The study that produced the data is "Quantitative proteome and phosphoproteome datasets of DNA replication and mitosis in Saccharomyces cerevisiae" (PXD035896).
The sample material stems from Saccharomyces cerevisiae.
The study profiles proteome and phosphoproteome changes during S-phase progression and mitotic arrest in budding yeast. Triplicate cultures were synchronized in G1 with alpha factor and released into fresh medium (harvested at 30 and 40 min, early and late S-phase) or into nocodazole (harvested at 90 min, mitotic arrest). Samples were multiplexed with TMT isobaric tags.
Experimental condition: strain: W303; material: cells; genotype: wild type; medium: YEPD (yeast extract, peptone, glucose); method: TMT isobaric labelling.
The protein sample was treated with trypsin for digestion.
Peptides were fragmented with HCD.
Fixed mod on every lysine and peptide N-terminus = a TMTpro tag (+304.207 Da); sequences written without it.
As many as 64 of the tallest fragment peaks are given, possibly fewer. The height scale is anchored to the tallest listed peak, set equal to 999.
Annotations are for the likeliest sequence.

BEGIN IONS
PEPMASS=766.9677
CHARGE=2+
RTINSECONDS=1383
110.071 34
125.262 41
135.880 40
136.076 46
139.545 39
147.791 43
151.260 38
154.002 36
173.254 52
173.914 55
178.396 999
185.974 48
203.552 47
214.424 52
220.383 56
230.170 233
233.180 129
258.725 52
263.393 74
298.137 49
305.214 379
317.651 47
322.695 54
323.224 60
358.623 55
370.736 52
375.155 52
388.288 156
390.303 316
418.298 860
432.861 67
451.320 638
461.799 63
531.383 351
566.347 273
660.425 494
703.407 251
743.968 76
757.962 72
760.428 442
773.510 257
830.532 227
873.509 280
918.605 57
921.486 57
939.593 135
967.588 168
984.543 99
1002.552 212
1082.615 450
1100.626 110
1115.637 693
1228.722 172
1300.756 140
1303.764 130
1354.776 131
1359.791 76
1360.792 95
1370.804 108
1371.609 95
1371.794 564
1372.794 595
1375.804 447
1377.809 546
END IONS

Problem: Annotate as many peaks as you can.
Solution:
ion	m/z
imm H	110.071
tag ion	305.214
a1	390.303
b1	418.298
y1	451.320
b2	531.383
y2	566.347
b3	660.425
y3	703.407
precursor-H2O 2+	757.962
y4	760.428
b4	773.510
b5	830.532
y5	873.509
a6	939.593
b6	967.588
y6-H2O	984.543
y6	1002.552
b7	1082.615
y7	1115.637

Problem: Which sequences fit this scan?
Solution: IIELGHDK (confident, 99%)

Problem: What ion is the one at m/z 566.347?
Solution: The ion y2 gives the peak at m/z 566.347; it corresponds to the last 2 residues (DK), charge 1+.

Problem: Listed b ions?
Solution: b1, b2, b3, b4, b5, b6 and b7.

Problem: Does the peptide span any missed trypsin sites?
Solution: None present.

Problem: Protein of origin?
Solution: Prefoldin subunit 2 (GIM4, P40005), residues 26 to 33.